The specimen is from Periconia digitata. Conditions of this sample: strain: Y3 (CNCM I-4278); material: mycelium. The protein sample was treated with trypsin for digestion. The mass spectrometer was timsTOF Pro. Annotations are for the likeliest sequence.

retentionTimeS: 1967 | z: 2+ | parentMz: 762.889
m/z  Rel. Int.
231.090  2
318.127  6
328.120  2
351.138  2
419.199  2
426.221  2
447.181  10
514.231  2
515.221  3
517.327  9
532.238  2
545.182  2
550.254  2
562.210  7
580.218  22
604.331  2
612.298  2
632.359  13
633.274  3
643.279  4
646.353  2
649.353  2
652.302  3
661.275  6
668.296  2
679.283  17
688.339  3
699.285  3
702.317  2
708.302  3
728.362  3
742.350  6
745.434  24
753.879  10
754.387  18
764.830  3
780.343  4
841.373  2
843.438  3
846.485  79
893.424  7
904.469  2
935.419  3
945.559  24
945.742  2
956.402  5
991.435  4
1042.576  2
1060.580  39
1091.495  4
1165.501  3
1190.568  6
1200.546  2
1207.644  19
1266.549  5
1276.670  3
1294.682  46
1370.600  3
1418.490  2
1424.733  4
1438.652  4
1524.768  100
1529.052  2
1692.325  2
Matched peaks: 517.33 (y5) | 632.36 (y6 +D) | 745.43 (y7 +L) | 846.49 (y8 +T) | 945.56 (y9 +V) | 1060.58 (y10 +D) | 1207.64 (y11 +F) | 604.33 (y11^2) | 1294.68 (y12 +S) | 318.13 (b3 +TES) | 580.22 (b5 +FD) | 679.28 (b6 +V) | 780.34 (b7 +T) | 893.42 (b8 +L) | 1042.58 (y10-H2O) | 1276.67 (y12-H2O) | 447.18 (b4-H2O) | 562.21 (b5-H2O) | 661.28 (b6-H2O) | 1091.50 (b10-H2O) | 1190.57 (b11-H2O) | 753.88 (precursor-H2O^2) | 754.39 (precursor-NH3^2) | 1524.77 (precursor)
Call: TESFDVTLDTVVAK
Assignment confidence: very strong, 99%
Chemical formula: C67H109N15O25
Calculated mass: 1523.7719 Da
Matched intensity: 81%
Cleavages seen: 8 of 13
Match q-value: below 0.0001
Organism: Periconia digitata
Order not fixed by the main ion series: T1-E2, T10-K14